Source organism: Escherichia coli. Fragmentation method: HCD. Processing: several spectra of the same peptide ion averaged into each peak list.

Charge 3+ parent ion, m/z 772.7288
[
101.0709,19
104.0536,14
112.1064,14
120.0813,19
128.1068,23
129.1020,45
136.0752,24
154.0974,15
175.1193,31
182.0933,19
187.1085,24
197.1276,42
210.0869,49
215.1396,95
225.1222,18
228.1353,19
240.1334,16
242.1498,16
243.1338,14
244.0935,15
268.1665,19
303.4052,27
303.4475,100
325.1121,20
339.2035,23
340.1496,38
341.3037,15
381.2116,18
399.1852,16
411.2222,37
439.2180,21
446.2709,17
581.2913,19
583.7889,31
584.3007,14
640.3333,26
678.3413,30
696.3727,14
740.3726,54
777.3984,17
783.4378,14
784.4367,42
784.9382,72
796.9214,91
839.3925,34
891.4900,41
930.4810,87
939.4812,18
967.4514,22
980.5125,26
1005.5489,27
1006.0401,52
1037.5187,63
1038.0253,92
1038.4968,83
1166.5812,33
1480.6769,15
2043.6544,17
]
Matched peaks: {"y1 +R": 175.1193, "y4 +IAS": 446.2709, "y7 +YDD": 839.3925, "y8 +Q": 967.4514, "y9 +A": 1038.4968, "y10 +K": 1166.5812, "y10²⁺": 583.7889, "y11²⁺ +I": 640.3333, "y13²⁺ +AE": 740.3726, "y14²⁺ +I": 796.9214, "y17²⁺ +DGI": 939.4812, "b2 +E[-18.0106]L": 225.1222, "b3 +D": 340.1496, "b4 +V": 439.2180, "b10": 1037.5187, "y17-H2O²⁺": 930.4810, "y18-NH3²⁺": 980.5125, "y19-NH3²⁺": 1038.0253, "a2": 197.1276, "a4": 411.2222, "internal EI-CO": 215.1396, "internal EI": 243.1338, "imm(Q)": 101.0709, "imm(Y)": 136.0752, "y10²⁺ 13C": 584.3007}
Leading candidate: E[-18.0106]LDVDGIIAEIKAQYDDIASR
Chance of being right: 99%
Chemical formula: C101H162N26O36; Theoretical neutral mass: 2315.1645 Da; Cleavages seen: 12 of 20; Order not fixed by the main ion series: E1-L2, D5-I7, A9-E10, Y15-D17, I18-S20